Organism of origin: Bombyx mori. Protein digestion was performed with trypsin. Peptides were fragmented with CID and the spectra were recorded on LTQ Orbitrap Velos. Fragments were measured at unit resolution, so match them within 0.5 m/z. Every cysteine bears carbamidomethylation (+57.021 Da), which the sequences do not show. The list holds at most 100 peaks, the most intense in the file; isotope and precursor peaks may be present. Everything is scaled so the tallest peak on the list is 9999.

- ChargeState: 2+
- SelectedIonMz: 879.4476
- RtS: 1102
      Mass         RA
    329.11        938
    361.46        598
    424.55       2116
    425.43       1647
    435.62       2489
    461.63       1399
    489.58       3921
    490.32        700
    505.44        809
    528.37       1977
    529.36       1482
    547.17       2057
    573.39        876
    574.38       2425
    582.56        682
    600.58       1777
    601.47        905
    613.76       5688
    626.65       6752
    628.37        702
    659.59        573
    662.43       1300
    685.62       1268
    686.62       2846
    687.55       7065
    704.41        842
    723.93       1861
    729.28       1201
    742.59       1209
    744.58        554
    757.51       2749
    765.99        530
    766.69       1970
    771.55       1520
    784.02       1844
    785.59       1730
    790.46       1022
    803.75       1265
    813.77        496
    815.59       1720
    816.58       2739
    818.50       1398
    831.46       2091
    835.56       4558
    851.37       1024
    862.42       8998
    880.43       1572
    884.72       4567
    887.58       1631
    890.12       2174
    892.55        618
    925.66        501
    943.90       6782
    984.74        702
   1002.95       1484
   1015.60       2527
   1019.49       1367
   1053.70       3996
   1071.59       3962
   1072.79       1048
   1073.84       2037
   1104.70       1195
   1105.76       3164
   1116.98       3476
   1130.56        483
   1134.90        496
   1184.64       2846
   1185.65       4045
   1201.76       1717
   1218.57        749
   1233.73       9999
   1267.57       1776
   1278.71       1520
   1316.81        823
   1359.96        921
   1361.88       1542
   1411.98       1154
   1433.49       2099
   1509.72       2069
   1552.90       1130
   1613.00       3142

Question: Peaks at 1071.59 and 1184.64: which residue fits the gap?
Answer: The step is 113.05; leucine or isoleucine (L/I) has residue mass 113.08 and matches it.

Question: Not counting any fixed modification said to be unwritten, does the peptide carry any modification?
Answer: No reportable modification.

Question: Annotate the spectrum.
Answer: [(424.55, "y3 +YNK"), (626.65, "y5 +TT"), (757.51, "y6 +M"), (943.90, "y8 +SV"), (1071.59, "y10 +GA"), (1184.64, "y11 +I"), (574.38, "b5"), (687.55, "b6 +I"), (744.58, "b7 +G"), (815.59, "b8 +A"), (1233.73, "b12"), (925.66, "y8-H2O"), (884.72, "b9-H2O"), (984.74, "b10-NH3"), (1316.81, "b13-H2O"), (659.59, "a6")]

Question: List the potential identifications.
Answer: MTDILIGASVMTTYNK
P(correct): 99%